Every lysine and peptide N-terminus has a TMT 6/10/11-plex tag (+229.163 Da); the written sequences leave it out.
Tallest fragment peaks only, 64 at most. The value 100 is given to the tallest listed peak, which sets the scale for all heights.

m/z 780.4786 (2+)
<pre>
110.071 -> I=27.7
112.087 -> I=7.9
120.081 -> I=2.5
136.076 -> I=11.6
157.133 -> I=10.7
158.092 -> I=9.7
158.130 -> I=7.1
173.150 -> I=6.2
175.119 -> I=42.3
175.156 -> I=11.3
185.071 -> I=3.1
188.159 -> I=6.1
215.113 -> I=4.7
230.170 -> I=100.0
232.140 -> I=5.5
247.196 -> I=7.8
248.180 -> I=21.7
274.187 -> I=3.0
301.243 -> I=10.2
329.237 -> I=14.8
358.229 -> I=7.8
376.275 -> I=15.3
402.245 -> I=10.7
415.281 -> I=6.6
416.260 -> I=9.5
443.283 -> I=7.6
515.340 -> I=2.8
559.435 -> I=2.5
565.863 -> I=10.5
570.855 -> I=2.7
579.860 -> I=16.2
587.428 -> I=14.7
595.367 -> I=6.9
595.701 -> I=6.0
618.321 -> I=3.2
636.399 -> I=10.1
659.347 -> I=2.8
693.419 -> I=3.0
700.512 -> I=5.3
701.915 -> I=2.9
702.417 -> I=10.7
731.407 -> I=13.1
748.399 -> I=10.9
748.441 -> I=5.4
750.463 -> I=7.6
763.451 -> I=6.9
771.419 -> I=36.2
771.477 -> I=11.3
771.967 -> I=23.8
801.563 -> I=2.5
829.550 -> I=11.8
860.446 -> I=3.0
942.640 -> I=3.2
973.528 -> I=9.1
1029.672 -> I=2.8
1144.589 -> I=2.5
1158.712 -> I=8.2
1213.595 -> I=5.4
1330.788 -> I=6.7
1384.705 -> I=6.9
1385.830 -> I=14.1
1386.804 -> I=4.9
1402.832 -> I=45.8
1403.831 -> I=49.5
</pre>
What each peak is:
175.119 → y1
402.245 → y3
618.321 → y5
731.407 → y6
860.446 → y7
973.528 → y8
587.428 → b1
700.512 → b2
829.550 → b3
942.640 → b4
1029.672 → b5
515.340 → b5++
1158.712 → b6
579.860 → b6++
636.399 → b7++
1385.830 → b8
693.419 → b8++
158.092 → y1-NH3
570.855 → b6-H2O++
559.435 → a1
801.563 → a3
771.477 → p-H2O++
771.967 → p-NH3++
112.087 → R-NH3 immonium
230.170 → tag ion
Likeliest peptide: KIEISELNR
ID confidence: 0.99
Mods: only the fixed ones; Formula: C63[13C]8H124N16[15N]2O20; Intensity explained: 44%; Bonds covered: 8 of 8; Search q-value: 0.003

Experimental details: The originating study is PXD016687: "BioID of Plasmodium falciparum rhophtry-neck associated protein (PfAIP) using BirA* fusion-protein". The sample derives from Plasmodium falciparum. Experimental condition: material: schizont-infected erythrocytes; genotype: PfAIP-2xFKBP-GFP with mCherry-FRB-BirA* ligase; extract: streptavidin enrichment of biotinylated proteins; method: TMT labelling, nanoLC-MS/MS Q Exactive Plus, positive DDA; mixed samples: rapalog-treated and untreated. Proteins were proteolysed with trypsin.